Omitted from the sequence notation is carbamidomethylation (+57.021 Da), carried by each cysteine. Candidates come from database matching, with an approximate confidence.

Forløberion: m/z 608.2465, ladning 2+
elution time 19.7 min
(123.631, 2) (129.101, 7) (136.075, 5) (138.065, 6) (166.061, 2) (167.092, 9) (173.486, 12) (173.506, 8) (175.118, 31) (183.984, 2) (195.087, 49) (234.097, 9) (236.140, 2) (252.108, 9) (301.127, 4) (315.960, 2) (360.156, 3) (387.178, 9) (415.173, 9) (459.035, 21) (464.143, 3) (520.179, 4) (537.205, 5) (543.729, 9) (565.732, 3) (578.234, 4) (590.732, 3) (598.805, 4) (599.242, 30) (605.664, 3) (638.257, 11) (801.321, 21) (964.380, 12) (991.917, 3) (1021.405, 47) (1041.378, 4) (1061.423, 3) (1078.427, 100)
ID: HGGYYTCSDR
Reliability: firm
Modifications: only the fixed ones
Calculated monoisotopic mass: 1214.4775 Da
Precursor mass error: +0.8 ppm
Cleavages seen: 7 of 9
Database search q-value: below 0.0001
Source protein: Plasma alpha-L-fucosidase (Fuca2, Q99KR8)
Residues: 265-274
Order not fixed by the main ion series: C7-D9
Annotation:
y9: 1078.427
b2: 195.087
y8: 1021.405
y1: 175.118
parent-H2O^2+: 599.242
y6: 801.321
y7: 964.380
y5: 638.257
b4: 415.173
a2: 167.092
b3: 252.108
a4: 387.178
b3-H2O: 234.097
Imm-Y: 136.075
y4: 537.205
b5: 578.234
b9: 1041.378
y4-NH3: 520.179
y3-NH3: 360.156
int. TCSD: 464.143

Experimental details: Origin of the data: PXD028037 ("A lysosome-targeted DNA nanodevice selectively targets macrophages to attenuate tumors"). organism=Mus musculus. enzyme=trypsin. Run on Orbitrap Fusion Lumos, fragmented with HCD.